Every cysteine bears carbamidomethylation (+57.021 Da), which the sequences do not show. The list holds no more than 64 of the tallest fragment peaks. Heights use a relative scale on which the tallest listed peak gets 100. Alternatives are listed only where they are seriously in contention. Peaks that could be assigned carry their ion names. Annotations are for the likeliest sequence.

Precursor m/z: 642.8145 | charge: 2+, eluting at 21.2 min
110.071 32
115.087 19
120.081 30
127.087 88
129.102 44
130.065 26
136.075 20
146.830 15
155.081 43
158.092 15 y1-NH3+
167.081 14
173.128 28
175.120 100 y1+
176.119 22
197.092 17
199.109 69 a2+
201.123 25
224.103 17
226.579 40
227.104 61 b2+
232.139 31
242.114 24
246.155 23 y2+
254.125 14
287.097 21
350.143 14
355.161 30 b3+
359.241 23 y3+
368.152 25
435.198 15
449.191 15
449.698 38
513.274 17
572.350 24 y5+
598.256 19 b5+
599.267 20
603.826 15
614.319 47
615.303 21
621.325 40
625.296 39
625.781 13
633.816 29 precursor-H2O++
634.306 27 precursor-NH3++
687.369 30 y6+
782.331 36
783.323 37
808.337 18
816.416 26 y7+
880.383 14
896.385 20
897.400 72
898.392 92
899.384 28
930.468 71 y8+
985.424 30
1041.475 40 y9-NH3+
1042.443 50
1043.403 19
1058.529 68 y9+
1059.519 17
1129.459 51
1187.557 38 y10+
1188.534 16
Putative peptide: PEQNEDNVLAR
Posterior probability: 99%
Elemental formula: C52H85N17O21 | Explained intensity: 33% | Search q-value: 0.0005 | Neutral mass: 1283.614 Da | Termini: one end was not made by the enzyme | Residues whose order the peaks leave open: N7-V8

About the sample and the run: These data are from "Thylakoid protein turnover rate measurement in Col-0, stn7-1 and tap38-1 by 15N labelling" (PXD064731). The sample was taken from Arabidopsis thaliana. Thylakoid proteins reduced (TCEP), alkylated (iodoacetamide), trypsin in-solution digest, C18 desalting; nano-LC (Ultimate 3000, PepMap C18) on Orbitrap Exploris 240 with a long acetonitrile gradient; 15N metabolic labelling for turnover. Conditions of this sample: strain: Col-0; genotype: wild type; treatment: 15N metabolic labelling. The proteins had been digested by trypsin. Setup: Orbitrap Exploris 240, HCD.